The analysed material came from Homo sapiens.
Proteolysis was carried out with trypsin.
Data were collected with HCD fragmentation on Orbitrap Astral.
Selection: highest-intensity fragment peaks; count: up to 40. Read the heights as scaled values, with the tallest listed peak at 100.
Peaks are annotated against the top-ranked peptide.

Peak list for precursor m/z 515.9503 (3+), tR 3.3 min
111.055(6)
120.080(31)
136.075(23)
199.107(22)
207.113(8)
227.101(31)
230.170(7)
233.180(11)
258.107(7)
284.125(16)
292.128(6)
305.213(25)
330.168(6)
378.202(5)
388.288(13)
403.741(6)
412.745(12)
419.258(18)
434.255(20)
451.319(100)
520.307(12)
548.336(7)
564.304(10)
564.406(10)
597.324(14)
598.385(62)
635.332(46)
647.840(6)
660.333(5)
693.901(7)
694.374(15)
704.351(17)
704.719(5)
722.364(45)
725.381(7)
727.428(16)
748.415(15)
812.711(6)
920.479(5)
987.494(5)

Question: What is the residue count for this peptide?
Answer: Length: 8 residues.

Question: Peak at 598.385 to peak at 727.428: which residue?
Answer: Peak-to-peak difference 129.043; matches glutamate (E), residue mass 129.043.

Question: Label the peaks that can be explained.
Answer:
m/z 120.080: imm F
m/z 199.107: internal PE-CO
m/z 227.101: internal PE
m/z 305.213: intact tag
m/z 403.741: y4-H2O^2
m/z 412.745: y4^2
m/z 419.258: b1
m/z 451.319: y1
m/z 520.307: b2
m/z 564.304: y7^2
m/z 598.385: y2
m/z 635.332: b3
m/z 704.351: b4-H2O
m/z 722.364: b4
m/z 727.428: y3

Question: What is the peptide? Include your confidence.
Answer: (tmtpro)-NTDSPEFK(tmtpro)
Certainty: 99%

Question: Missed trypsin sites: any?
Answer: No missed cleavages.

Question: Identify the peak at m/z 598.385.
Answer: The peak at m/z 598.385 is y2: the last 2 residues (FK), charge 1+.

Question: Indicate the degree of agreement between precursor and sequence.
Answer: Since the calculated m/z is 515.9517, the error works out to -2.6 ppm.